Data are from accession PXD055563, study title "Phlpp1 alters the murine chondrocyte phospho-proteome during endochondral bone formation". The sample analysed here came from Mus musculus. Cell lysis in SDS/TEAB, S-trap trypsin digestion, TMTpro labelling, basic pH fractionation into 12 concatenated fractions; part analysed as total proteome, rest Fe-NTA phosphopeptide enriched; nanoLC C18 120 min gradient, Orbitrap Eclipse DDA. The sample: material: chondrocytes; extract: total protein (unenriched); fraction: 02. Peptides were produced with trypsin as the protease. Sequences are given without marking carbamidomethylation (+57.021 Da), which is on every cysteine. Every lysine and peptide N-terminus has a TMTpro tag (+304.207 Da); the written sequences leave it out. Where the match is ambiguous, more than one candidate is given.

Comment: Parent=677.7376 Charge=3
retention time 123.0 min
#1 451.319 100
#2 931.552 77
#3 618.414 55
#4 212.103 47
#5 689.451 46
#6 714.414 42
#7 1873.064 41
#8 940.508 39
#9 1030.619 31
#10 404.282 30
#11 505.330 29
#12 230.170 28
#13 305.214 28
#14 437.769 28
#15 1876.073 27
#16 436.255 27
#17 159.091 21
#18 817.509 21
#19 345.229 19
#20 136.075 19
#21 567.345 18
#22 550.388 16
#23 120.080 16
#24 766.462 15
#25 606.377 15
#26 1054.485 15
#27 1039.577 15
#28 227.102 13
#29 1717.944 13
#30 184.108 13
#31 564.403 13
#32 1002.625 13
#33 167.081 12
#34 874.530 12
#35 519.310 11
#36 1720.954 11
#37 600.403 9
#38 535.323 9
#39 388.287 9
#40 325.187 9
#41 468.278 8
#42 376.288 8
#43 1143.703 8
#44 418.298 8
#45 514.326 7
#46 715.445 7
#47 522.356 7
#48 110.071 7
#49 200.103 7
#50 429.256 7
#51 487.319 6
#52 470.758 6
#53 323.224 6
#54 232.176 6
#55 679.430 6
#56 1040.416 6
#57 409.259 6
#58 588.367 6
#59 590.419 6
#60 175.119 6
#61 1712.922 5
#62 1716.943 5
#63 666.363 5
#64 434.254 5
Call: YVFPEVLLSEVK 99%
Theoretical neutral mass: 2030.1949 Da
Precursor mass error: -1.9 ppm
Explained intensity: 28%
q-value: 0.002
Source protein: Pantetheinase (Vnn1, Q9Z0K8)
Location: 436-447
Precursor neutral mass: 2030.191 Da
Order taken from the database: P4-E5
Fragment matches: 451.319 [y1] | 714.414 [b3] | 940.508 [b5] | 305.214 [intact tag] | 136.075 [immonium Y] | 567.345 [b2] | 550.388 [y2] | 120.080 [immonium F] | 766.462 [y4] | 1039.577 [b6] | 468.278 [b1] | 679.430 [y3]